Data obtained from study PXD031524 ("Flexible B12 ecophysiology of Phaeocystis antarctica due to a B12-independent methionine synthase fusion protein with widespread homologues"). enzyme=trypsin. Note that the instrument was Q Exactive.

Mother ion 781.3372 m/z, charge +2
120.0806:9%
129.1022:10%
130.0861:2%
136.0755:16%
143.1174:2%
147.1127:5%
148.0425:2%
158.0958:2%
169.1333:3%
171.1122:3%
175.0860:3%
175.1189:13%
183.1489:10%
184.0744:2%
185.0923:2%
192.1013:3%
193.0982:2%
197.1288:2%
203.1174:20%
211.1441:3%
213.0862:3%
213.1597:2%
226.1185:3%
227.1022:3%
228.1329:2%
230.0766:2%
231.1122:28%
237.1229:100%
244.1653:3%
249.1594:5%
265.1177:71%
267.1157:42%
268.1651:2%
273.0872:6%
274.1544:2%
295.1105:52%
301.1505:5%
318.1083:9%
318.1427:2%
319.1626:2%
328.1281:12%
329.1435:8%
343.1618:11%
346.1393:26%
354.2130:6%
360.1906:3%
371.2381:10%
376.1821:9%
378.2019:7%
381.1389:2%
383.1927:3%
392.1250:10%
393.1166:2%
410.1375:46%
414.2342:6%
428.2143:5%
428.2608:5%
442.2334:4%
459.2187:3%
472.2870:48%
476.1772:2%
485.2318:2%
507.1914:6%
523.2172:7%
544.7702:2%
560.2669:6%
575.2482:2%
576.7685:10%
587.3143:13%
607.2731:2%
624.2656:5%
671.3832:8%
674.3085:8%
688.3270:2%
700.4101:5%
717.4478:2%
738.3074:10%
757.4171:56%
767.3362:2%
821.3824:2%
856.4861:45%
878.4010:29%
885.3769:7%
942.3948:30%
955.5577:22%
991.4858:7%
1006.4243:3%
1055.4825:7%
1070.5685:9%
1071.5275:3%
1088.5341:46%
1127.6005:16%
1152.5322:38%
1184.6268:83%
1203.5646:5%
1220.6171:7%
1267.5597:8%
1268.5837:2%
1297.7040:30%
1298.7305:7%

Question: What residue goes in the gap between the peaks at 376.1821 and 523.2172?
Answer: With a residue mass of 147.0354, methionine (M) with oxidation matches the gap of 147.0351.

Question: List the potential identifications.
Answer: M[Oxidation]FDPLGFNTM[Oxidation]GGDK 0.99

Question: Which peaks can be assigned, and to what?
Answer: y1 (147.1127); y3 (319.1626); y4 (376.1821); y5 (523.2172); y6 (624.2656); y7 (738.3074); y8 (885.3769); y9 (942.3948); y10 (1055.4825); y11 (1152.5322); y11^2 (576.7685); y12 (1267.5597); b2 (295.1105); b3 (410.1375); b4 (507.1914); y1-18 (129.1022); y1-17 (130.0861); y3-18 (301.1505); y5-64 (459.2187); y6-64 (560.2669); y7-64 (674.3085); y8-64 (821.3824); y9-64 (878.4010); y10-64 (991.4858); y11-64 (1088.5341); y11-64^2 (544.7702); y12-64 (1203.5646); b2-64 (231.1122); b3-64 (346.1393); b3-18 (392.1250); a2 (267.1157); internal-GGD (230.0766); internal-PLG (268.1651); internal-DPLG (383.1927); immonium F (120.0806)
Probably mixed in: TYIGGDVVGIDTPVR (2+, m/z 781.41): y1 (175.1189); b2 (265.1177); y3 (371.2381); b3 (378.2019); y4 (472.2870); y5 (587.3143); b6 (607.2731); y7 (757.4171); y8 (856.4861); y9 (955.5577); y11 (1127.6005); y12 (1184.6268); y13 (1297.7040)